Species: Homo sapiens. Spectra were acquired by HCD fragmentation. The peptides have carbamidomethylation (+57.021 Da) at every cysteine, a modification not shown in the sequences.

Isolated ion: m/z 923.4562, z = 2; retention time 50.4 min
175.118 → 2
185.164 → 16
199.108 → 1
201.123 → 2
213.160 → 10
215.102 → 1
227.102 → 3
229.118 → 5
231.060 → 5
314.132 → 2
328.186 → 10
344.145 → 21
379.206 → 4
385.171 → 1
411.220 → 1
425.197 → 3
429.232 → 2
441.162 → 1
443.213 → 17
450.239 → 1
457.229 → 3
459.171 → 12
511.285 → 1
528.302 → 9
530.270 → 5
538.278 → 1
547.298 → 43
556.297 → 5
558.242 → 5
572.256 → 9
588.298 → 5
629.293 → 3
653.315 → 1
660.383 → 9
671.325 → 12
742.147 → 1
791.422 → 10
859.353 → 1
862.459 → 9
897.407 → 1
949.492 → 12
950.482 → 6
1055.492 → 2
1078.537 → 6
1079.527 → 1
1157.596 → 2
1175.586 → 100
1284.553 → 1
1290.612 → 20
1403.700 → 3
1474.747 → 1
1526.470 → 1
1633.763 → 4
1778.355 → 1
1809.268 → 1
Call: VLDDLDPESAMLPAGFR
How sure: very high, 99%
Mods: none
Theoretical neutral mass: 1844.8978 Da
Precursor mass error: -0.0 ppm
Intensity explained: 90%
From protein: Tropomodulin-2 (TMOD2, Q9NZR1)
Residues: 35-51
Residues whose order the peaks leave open: V1-L2, P13-A14, G15-F16
Annotation:
y1	175.118
a2	185.164
int. PE-CO	199.108
int. LD-CO	201.123
b2	213.160
int. PE	227.102
int. LD	229.118
int. DD	231.060
int. PES	314.132
b3	328.186
int. LDD	344.145
y3	379.206
int. PESA	385.171
b4	443.213
int. LDDL	457.229
int. DDLD	459.171
a5	528.302
y5-NH3	530.270
y5	547.298
b5	556.297
y11²⁺	588.298
int. PESAML	629.293
b6-H2O	653.315
y6	660.383
b6	671.325
y7	791.422
y8	862.459
y9	949.492
b10	1055.492
y10	1078.537
y11	1175.586
y12	1290.612
y13	1403.700
y15	1633.763